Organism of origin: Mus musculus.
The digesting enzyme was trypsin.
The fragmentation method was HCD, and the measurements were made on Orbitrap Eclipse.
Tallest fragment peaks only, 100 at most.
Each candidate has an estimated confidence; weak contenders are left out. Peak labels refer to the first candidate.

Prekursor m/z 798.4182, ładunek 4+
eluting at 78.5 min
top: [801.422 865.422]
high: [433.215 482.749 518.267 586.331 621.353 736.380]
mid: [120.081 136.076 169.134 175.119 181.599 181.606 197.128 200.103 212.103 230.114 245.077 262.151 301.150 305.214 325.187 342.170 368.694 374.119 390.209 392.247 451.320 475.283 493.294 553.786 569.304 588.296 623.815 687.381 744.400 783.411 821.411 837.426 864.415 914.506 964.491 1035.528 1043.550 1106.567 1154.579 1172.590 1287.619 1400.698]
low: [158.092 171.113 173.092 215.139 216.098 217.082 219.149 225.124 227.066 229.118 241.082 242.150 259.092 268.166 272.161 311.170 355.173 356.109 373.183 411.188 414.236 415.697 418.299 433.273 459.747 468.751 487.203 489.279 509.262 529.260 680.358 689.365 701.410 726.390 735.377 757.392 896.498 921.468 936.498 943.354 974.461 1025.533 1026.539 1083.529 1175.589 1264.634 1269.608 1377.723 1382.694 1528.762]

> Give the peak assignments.
175.119 (y1) | 262.151 (y2) | 390.209 (y3) | 489.279 (y4) | 586.331 (y5) | 687.381 (y6) | 744.400 (y7) | 801.422 (y8) | 914.506 (y9) | 1043.550 (y10) | 1172.590 (y11) | 1287.619 (y12) | 1400.698 (y13) | 1528.762 (y14) | 392.247 (b1) | 493.294 (b2) | 621.353 (b3) | 736.380 (b4) | 865.422 (b5) | 964.491 (b6) | 1035.528 (b7) | 1106.567 (b8) | 1264.634 (b10) | 1377.723 (b11) | 158.092 (y1-NH3) | 373.183 (y3-NH3) | 569.304 (y5-NH3) | 726.390 (y7-H2O) | 783.411 (y8-H2O) | 896.498 (y9-H2O) | 1025.533 (y10-H2O) | 1154.579 (y11-H2O) | 1269.608 (y12-H2O) | 1382.694 (y13-H2O) | 475.283 (b2-H2O) | 1175.589 (b9-H2O) | 837.426 (a5) | 936.498 (a6) | 169.134 (internal PV-CO) | 171.113 (internal VA) | 173.092 (internal TA) | 197.128 (internal PV) | 200.103 (internal AQ) | 212.103 (internal TQ-H2O) | 215.139 (internal LT) | 216.098 (internal QS) | 217.082 (internal DE-CO) | 227.066 (internal DE-H2O) | 229.118 (internal EV) | 230.114 (internal TQ) | 241.082 (internal EE-H2O) | 242.150 (internal QL) | 245.077 (internal DE) | 259.092 (internal EE) | 272.161 (internal SAI) | 301.150 (internal TAQ) | 325.187 (internal PVQ) | 356.109 (internal DEE-H2O) | 374.119 (internal DEE) | 414.236 (internal LTAQ) | 487.203 (internal LDEE) | 305.214 (tag ion) | 1026.539 (y10-H2O M+1)

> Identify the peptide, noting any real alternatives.
[TMTpro]-STQDEVAASAILTAQLDEELGGTPVQSR, probability 99%

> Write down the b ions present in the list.
b1, b2, b3, b4, b5, b6, b7, b8, b10 and b11.

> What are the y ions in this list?
y1, y2, y3, y4, y5, y6, y7, y8, y9, y10, y11, y12, y13 and y14.

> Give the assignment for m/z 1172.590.
The signal at m/z 1172.590 corresponds to y11, namely the last 11 residues (EELGGTPVQSR), charge 1+.

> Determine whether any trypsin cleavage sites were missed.
No missed cleavages.